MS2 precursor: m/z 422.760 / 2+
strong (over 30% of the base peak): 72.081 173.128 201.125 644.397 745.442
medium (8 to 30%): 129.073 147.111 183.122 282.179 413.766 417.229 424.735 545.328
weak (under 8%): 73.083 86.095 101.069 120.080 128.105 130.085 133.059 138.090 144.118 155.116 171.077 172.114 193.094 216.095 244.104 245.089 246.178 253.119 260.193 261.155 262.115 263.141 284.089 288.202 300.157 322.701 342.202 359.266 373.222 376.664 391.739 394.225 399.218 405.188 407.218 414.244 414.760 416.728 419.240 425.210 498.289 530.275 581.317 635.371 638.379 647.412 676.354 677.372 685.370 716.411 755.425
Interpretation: VTVGELVK
Match confidence: 0.99
Mods: none
Backbone bonds with an ion: 6 of 7
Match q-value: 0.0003
Protein: Elongation factor Ts (tsf, G4T1V3)
Position in protein: 251-258
Measured neutral mass: 843.505 Da
Order not shown by the fragments: G4-E5
Annotation: 72.08 (imm. V); 73.08 (imm. V+i); 86.10 (imm. L/I); 130.09 (y1-NH3); 147.11 (y1); 173.13 (a2); 201.13 (b2); 246.18 (y2); 282.18 (b3-H2O); 300.16 (int. GEL); 322.70 (y6(2+)); 342.20 (int. ELV); 359.27 (y3); 373.22 (y7(2+)); 414.24 (p-NH3(2+)); 545.33 (y5); 644.40 (y6); 745.44 (y7)

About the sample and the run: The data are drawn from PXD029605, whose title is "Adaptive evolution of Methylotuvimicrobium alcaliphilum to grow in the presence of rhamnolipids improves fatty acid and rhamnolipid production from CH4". The sample material stems from Methylotuvimicrobium alcaliphilum 20Z. Enzyme used for proteolysis: trypsin. Instrument used: 6550 iFunnel Q-TOF LC/MS.